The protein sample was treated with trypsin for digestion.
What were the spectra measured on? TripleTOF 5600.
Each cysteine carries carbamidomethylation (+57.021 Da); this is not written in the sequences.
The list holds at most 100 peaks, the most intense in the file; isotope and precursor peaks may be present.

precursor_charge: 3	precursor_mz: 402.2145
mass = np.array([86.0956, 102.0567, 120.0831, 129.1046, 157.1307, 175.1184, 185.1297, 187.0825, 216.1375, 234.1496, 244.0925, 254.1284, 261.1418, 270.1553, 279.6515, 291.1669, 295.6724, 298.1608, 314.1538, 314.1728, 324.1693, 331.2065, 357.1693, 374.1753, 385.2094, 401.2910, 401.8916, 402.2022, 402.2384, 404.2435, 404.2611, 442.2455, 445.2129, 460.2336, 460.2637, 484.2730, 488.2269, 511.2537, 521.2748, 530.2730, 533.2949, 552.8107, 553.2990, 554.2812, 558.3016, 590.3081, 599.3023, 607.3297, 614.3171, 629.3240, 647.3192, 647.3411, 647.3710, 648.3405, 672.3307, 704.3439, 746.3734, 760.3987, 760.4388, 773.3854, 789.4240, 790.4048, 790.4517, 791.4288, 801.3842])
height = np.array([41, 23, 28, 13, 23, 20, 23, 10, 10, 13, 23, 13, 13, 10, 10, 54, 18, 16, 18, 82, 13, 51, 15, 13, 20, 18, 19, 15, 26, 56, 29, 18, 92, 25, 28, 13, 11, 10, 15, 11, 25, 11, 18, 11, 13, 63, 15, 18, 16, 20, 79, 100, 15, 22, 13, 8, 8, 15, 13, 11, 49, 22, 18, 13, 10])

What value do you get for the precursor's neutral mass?
The value is 1203.622 Da, the product of (m/z − 1.00728) and 3.

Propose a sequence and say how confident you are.
AIEMLGGELGSK
Confidence in the match: good, 90%
Runners-up: none in contention

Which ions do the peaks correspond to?
86.0956 (immonium L/I), 102.0567 (immonium E), 157.1307 (a2), 185.1297 (b2), 216.1375 (y2-H2O), 234.1496 (y2), 244.0925 (internal-GGE), 291.1669 (y3), 314.1728 (b3), 324.1693 (y7++), 374.1753 (internal-IEM), 404.2435 (y4), 445.2129 (b4), 533.2949 (y5), 558.3016 (b5), 590.3081 (y6), 629.3240 (y7-H2O), 647.3411 (y7), 648.3405 (y7 M+1), 672.3307 (b7), 773.3854 (a8), 801.3842 (b8)

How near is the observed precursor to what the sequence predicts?
Using the theoretical m/z of 402.2129, one obtains an error of +3.9 ppm.

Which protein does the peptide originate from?
Fumarate hydratase, mitochondrial (FH, P07954), residues 161 to 172.

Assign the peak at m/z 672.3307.
The ion observed at m/z 672.3307 is b7. It represents the first 7 residues (AIEMLGG), charge 1+.